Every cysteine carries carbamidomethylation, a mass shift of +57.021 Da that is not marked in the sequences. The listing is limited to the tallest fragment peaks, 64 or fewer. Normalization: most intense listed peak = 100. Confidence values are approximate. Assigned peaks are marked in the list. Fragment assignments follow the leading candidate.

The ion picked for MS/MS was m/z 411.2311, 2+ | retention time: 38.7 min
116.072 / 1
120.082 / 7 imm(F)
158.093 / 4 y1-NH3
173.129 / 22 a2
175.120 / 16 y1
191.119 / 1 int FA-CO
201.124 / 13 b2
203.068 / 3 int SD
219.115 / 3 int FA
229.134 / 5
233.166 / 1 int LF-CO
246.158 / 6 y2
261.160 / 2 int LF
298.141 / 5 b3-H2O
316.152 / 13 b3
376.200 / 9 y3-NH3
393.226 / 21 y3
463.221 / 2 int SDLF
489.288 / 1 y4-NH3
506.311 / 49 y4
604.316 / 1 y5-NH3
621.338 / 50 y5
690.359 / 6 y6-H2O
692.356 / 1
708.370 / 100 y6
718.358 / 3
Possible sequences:
* ISDLFAR	almost certain
Modifications: none; Chemical formula: C37H60N10O11; Explained intensity: 97%; Protein match: Matrix metalloproteinase-28 (MMP28, Q9H239); Position in protein: 106-112; Organism: Homo sapiens; Observed mass: 820.448 Da

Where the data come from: Sample from Homo sapiens. The peptides come from proteins digested with trypsin. How were the ions fragmented? By HCD.